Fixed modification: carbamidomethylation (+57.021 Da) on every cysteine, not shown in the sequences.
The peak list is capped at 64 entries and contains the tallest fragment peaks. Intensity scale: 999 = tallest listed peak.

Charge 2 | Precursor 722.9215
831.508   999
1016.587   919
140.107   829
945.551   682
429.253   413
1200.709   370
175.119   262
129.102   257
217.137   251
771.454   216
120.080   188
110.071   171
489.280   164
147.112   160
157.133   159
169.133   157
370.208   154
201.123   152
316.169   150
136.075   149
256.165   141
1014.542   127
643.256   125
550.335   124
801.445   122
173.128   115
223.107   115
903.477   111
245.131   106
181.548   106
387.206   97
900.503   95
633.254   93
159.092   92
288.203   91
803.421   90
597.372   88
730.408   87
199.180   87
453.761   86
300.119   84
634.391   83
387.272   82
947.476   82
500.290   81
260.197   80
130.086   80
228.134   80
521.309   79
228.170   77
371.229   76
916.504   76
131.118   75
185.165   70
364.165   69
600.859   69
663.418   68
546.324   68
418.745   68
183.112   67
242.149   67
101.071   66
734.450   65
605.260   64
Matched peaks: {"175.119": "y1 +R", "288.203": "y2 +L", "387.272": "y3 +V", "550.335": "y4 +Y", "663.418": "y5 +L", "734.450": "y6 +A", "831.508": "y7 +P", "945.551": "y8 +N", "1016.587": "y9 +A", "1200.709": "y10 +K(prop)", "600.859": "y10++", "245.131": "b2 +IM", "429.253": "b3 +K(prop)", "500.290": "b4 +A", "217.137": "a2", "228.170": "int. K(prop)A-CO", "256.165": "int. K(prop)A", "316.169": "int. MK(prop)", "370.208": "int. K(prop)AN", "387.206": "int. MK(prop)A", "136.075": "Imm-Y"}
Best match: IMK(prop)ANPALYVLR [0.90]
Calculated monoisotopic mass: 1443.8272 Da; Mass error: +0.9 ppm; Bond coverage: 10 of 11; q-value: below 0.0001; Protein: Pre-mRNA-processing-splicing factor 8 (PRPF8, Q6P2Q9); Residues: 1733-1744; Organism: Homo sapiens; Order taken from the database: I1-M2

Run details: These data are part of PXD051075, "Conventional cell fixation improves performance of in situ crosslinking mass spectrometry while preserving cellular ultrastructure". The study covers Escherichia coli and Homo sapiens. Experimental condition: strain: A549; material: cells; treatment: 4% formaldehyde fixation; dose: 1 mM labeling reagent; time: 30 min labeling; medium: Ham's F-12K with 10% FBS. Protein digestion was performed with trypsin. Fragmentation was carried out by HCD, with Orbitrap Eclipse as the instrument.